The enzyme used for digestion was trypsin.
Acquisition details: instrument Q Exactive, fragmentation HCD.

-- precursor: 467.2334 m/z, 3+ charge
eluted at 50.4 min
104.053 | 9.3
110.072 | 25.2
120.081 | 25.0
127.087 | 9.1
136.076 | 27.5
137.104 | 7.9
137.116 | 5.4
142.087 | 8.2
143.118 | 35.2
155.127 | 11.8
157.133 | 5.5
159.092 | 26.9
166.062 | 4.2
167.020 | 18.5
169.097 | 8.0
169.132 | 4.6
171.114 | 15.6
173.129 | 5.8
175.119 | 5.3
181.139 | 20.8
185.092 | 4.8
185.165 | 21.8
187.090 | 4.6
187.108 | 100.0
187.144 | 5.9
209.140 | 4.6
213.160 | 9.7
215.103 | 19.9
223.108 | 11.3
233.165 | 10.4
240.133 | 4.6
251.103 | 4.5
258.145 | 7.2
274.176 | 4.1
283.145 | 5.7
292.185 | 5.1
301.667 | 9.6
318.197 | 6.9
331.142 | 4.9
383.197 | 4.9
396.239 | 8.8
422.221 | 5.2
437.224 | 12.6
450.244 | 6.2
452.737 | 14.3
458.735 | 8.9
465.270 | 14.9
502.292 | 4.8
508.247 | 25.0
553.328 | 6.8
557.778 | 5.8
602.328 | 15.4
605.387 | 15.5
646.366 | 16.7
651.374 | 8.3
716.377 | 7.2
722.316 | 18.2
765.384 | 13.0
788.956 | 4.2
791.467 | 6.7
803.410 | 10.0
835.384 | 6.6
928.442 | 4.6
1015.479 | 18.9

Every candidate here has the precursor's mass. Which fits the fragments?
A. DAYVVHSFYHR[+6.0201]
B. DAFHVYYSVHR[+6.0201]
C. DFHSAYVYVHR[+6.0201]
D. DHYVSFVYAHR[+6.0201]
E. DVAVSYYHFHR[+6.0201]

Choice E, DVAVSYYHFHR[+6.0201]. Match counts for b and y ions: 2 for A, 3 for B, 3 for C, 3 for D and 12 for E.

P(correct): 0.99
Interpreted peaks: 110.072: immonium H | 120.081: immonium F | 136.076: immonium Y | 143.118: internal VA-CO | 171.114: internal VA | 181.139: y1 | 187.108: a2 | 215.103: b2 | 223.108: internal SY-CO | 251.103: internal SY | 258.145: a3 | 301.667: y4++ | 318.197: y2 | 383.197: y5++ | 465.270: y3 | 508.247: y7++ | 557.778: y8++ | 602.328: y4 | 765.384: y5 | 928.442: y6 | 1015.479: y7